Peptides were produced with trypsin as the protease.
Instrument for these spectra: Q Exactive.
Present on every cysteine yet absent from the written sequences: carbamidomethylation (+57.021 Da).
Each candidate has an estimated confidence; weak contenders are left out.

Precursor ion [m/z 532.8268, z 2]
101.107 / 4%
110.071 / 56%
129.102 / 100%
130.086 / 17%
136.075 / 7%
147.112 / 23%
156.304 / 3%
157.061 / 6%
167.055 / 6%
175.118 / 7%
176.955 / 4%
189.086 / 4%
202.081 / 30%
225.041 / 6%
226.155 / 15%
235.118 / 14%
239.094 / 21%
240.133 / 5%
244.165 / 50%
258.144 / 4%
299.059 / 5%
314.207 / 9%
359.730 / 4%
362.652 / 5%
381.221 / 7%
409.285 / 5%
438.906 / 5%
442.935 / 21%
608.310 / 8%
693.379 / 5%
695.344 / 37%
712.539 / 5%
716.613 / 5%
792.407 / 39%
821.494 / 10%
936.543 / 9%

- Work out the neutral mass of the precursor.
  First m/z − 1.00728, then × 2: 1063.639 Da.

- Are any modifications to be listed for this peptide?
  No.

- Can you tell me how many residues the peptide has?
  Number of residues: 9.

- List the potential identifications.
  KESIIIHPK
Assignment confidence: firm, 99%
Alternatives: -

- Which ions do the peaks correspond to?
  129.102 y1-H2O; 110.071 Imm-H; 244.165 y2; 147.112 y1; 130.086 y1-NH3; 226.155 y2-H2O; 821.494 b7; 936.543 y8; 314.207 internal-SII; 381.221 y3; 240.133 b2-H2O; 258.144 b2; 101.107 a1

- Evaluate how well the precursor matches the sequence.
  The theoretical m/z is 532.8268, which gives an error of +0.1 ppm.

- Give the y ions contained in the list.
  y1, y2, y3 and y8.

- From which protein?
  Selenium-dependent molybdenum hydroxylase 1 (HMPREF9195_00863, A0AA87NTT9, Treponema medium), residues 437 to 445.

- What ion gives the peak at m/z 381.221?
  The peak at m/z 381.221 is y3: the last 3 residues (HPK), charge 1+.